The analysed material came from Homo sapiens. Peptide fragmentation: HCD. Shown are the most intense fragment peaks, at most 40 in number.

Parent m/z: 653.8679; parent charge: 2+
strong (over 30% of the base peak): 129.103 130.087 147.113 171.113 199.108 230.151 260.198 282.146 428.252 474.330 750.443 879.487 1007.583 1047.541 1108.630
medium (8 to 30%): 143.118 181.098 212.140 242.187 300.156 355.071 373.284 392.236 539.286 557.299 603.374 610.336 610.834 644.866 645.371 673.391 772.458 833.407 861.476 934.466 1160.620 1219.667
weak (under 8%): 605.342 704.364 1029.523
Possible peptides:
1) PTTKEFETLIK: secure
PTMs: none | Monoisotopic mass: 1305.7180 Da | Precursor error: +2.5 ppm | Intensity explained: 88% | Cleavages seen: 10 of 10 | Observed mass: 1305.721 Da | Order taken from the database: none
Fragment annotation: 129.103 = y1-H2O | 130.087 = y1-NH3 | 147.113 = y1 | 171.113 = a2 | 181.098 = b2-H2O | 199.108 = b2 | 212.140 = internal-TK-H2O | 230.151 = internal-TK | 242.187 = y2-H2O | 260.198 = y2 | 282.146 = b3-H2O | 300.156 = b3 | 373.284 = y3 | 428.252 = b4 | 474.330 = y4 | 539.286 = b5-H2O | 557.299 = b5 | 603.374 = y5 | 605.342 = y10^2 | 644.866 = parent-H2O^2 | 645.371 = parent-H2O^2 13C | 704.364 = b6 | 750.443 = y6 | 833.407 = b7 | 861.476 = y7-H2O | 879.487 = y7 | 1007.583 = y8 | 1029.523 = b9-H2O | 1047.541 = b9 | 1108.630 = y9 | 1160.620 = b10